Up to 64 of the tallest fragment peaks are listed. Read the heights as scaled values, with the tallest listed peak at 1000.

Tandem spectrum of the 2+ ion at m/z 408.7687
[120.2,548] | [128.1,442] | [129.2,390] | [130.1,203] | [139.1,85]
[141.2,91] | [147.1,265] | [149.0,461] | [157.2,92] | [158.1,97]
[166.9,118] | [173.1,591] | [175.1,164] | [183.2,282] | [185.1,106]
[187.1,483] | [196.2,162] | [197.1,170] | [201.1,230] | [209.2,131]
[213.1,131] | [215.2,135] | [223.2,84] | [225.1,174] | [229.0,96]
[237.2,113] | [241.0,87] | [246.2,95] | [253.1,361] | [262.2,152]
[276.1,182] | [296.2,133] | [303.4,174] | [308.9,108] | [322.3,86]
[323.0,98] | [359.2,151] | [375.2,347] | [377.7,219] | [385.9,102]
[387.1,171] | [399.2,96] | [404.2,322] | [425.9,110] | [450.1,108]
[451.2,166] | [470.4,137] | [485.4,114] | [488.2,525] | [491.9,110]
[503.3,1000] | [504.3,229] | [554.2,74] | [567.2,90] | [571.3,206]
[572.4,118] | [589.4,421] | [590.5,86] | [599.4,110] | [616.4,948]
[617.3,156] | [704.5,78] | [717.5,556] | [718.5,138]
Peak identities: 147.1 is y1, 173.1 is a2, 183.2 is b2-H2O, 201.1 is b2, 296.2 is b3-H2O, 303.4 is y2, 308.9 is y5²⁺, 359.2 is y6²⁺, 404.2 is y3, 503.3 is y4, 504.3 is y4 isotope, 599.4 is y5-NH3, 616.4 is y5, 617.3 is y5 isotope, 717.5 is y6, 718.5 is y6 isotope
Peptide matches:
1. VTLVTRK, probability 0.99
Elemental formula: C36H69N11O10
Calculated mass: 815.5229 Da
Precursor error: -0.0 ppm
Matched intensity: 38%
Source protein: Propionyl-CoA carboxylase beta chain (MSMEG_4329, A0R0B6)
Position in protein: 356-362

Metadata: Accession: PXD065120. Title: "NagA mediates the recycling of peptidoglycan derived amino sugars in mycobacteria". The sample was taken from Mycolicibacterium smegmatis. Experimental condition: material: whole cells; medium: Middlebrook 7H9; time: mid-exponential phase (OD600 0.8); genotype: nagA deletion mutant. Digested with trypsin. For these measurements the instrument was Orbitrap Fusion. Fragment masses are of low resolution, good to about 0.5 m/z.